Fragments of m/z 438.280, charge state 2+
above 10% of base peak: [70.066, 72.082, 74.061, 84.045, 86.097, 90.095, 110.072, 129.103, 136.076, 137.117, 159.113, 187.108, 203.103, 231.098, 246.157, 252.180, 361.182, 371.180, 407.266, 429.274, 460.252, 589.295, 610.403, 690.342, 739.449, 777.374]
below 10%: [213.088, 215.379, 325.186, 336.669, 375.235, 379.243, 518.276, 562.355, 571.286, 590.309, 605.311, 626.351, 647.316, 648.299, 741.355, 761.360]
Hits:
* K(+8)ELTQIK(+8) (0.35)
Observed mass: 874.545 Da
Marked peaks: imm. L/I 86.097, y_1-18 137.117, imm. T 74.061, imm. E-18 84.045, prec-18^2 429.274, y_5 610.403, y_6 739.449, b_3 379.243

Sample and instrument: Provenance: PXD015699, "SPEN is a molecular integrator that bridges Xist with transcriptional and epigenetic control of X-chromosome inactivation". Organism of origin: Mus musculus. Experimental condition: material: nuclear extract; extract: GFP-trap immunoprecipitate. Proteins were proteolysed with trypsin. Acquisition: HCD on Q Exactive HF-X.